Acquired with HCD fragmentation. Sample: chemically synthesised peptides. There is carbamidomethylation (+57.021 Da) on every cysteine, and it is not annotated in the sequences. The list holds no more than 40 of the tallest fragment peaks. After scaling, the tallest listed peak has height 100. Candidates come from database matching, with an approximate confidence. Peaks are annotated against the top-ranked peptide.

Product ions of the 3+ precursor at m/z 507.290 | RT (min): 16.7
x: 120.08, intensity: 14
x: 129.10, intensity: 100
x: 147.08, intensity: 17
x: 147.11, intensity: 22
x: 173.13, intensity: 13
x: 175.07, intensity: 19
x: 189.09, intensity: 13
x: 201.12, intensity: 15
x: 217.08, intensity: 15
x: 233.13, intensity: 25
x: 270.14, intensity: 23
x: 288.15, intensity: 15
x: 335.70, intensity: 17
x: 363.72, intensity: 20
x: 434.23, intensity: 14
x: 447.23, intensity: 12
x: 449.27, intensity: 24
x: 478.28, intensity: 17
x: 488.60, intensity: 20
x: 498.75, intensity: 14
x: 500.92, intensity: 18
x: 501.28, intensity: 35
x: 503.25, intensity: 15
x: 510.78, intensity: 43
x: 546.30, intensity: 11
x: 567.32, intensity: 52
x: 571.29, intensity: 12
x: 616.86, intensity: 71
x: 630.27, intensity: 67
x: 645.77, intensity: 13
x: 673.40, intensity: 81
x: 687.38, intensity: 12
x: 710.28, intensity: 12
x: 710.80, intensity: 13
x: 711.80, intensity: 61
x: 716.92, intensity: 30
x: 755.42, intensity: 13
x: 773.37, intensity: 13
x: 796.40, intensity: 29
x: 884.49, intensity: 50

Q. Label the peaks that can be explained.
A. 147.11 is y1, 434.23 is y4, 571.29 is y5, 510.78 is y9²⁺, 567.32 is y10²⁺, 616.86 is y11²⁺, 673.40 is y12²⁺, 449.27 is y12³⁺, 716.92 is y13²⁺, 478.28 is y13³⁺, 175.07 is b2, 288.15 is b3, 687.38 is b13²⁺, 129.10 is y1-H2O, 270.14 is b3-H2O, 147.08 is a2, 173.13 is internal SL-CO, 201.12 is internal SL

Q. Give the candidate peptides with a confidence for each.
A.
* SSLVIHKAIHTGEK (firm)